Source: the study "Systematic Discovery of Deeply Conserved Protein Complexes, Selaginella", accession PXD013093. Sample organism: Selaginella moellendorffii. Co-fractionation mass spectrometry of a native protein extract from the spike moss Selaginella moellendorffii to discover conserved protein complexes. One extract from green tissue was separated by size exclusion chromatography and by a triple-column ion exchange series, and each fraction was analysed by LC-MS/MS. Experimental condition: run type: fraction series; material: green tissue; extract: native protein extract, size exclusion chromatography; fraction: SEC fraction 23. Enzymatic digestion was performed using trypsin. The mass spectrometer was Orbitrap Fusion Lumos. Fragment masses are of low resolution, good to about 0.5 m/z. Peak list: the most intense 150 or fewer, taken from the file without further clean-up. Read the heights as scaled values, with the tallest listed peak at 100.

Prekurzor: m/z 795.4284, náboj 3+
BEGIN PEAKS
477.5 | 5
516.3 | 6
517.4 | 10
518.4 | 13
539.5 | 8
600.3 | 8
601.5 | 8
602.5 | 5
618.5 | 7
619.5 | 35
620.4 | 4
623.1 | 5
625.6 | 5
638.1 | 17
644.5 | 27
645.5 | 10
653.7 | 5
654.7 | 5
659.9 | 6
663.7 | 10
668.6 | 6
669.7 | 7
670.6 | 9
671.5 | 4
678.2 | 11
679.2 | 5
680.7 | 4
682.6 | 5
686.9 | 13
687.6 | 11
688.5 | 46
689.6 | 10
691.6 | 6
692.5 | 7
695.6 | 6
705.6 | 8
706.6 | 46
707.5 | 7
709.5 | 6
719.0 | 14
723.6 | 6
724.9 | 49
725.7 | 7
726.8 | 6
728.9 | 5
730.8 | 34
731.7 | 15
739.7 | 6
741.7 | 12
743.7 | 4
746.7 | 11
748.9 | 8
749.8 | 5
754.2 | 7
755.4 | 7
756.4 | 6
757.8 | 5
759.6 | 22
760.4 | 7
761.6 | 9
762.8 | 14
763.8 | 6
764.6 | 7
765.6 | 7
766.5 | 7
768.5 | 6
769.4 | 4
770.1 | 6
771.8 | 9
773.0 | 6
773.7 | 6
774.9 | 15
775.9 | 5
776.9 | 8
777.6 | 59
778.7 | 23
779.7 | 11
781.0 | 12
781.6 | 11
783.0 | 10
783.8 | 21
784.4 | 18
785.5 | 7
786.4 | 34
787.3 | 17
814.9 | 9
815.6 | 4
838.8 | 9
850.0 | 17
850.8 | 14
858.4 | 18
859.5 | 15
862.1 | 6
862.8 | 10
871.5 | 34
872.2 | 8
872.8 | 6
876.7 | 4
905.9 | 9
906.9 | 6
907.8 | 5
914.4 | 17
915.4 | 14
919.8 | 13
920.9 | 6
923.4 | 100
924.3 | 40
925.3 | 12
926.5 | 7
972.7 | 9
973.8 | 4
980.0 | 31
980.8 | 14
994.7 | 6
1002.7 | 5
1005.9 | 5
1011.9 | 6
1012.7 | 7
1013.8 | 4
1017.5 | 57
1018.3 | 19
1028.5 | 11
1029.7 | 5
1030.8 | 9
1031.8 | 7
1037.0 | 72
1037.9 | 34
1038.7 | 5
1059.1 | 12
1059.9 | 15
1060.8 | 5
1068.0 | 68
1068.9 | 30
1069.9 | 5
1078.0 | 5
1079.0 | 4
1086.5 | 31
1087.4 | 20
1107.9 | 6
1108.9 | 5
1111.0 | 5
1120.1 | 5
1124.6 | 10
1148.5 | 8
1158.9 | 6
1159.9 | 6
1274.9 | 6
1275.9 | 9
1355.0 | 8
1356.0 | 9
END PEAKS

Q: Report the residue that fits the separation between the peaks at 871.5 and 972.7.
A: That is a gap of 101.2, so it matches threonine (T) (residue mass 101.0).

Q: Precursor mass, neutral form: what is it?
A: (m/z − 1.00728) × 3 = 2383.263 Da.

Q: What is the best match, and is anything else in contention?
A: HLTPFLPSHPVVSTGGIPPSSEK
Assignment confidence: 95%
Runners-up: none found

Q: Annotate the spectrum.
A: y9 (871.5), y10 (972.7), y17 2+ (838.8), y20 2+ (1017.5), y21 2+ (1068.0), b6 (709.5), b12 2+ (663.7), b15 2+ (786.4), b18 2+ (919.8), y15 2+ or b22 3+ (746.7), y10 13C (973.8)

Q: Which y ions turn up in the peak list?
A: y9, y10, y17, y20 and y21.

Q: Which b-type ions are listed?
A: b6, b12, b15 and b18.

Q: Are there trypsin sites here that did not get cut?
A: Count: 0.

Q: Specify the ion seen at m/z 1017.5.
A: m/z 1017.5 is identified as y20 2+, representing the last 20 residues (PFLPSHPVVSTGGIPPSSEK), charge 2+.